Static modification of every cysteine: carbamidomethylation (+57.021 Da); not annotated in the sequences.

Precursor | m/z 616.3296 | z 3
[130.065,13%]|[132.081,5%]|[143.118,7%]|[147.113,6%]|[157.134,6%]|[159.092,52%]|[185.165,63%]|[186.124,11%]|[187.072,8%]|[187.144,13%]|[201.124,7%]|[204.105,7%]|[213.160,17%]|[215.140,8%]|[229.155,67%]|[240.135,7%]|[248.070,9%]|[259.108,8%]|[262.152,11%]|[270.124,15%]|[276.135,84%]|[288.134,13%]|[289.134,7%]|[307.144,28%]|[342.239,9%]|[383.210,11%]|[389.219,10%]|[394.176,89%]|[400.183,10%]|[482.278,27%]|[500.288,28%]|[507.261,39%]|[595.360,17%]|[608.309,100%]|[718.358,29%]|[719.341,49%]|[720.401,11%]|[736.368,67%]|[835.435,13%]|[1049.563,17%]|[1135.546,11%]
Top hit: LVWTLVDANVQTLSCK
Estimated probability: 99%
Modifications: only the fixed ones
Molecular formula: C82H135N21O25S
Error: +0.6 ppm
Intensity explained: 72%
Species: Mus musculus
Measured neutral mass: 1845.967 Da
Order taken from the database: L1-V2, W3-T4, L5-V6, D7-N9
Identified fragments:
[130.065,13%] [n/a]|[132.081,5%] [n/a]|[143.118,7%] [n/a]|[147.113,6%] [y1]|[157.134,6%] [n/a]|[159.092,52%] [W immonium]|[185.165,63%] [a2]|[186.124,11%] [n/a]|[187.072,8%] [int(DA)]|[187.144,13%] [int(TL-CO)]|[201.124,7%] [int(LS)]|[204.105,7%] [n/a]|[213.160,17%] [b2]|[215.140,8%] [int(TL)]|[229.155,67%] [n/a]|[240.135,7%] [n/a]|[248.070,9%] [int(SC)]|[259.108,8%] [n/a]|[262.152,11%] [n/a]|[270.124,15%] [int(WT-H2O)]|[276.135,84%] [n/a]|[288.134,13%] [int(WT)]|[289.134,7%] [y2-H2O]|[307.144,28%] [y2]|[342.239,9%] [n/a]|[383.210,11%] [n/a]|[389.219,10%] [n/a]|[394.176,89%] [y3]|[400.183,10%] [int(VDAN)]|[482.278,27%] [b4-H2O]|[500.288,28%] [b4]|[507.261,39%] [y4]|[595.360,17%] [b5-H2O]|[608.309,100%] [y5]|[718.358,29%] [y6-H2O]|[719.341,49%] [y6-NH3]|[720.401,11%] [n/a]|[736.368,67%] [y6]|[835.435,13%] [y7]|[1049.563,17%] [n/a]|[1135.546,11%] [y10]

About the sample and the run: Derived from Mus musculus. Sample conditions: material: soleus muscle fiber sarcoplasm, laser-microdissected; extract: tryptic digest. Enzymatic digestion was performed using trypsin. For these measurements the instrument was Q Exactive.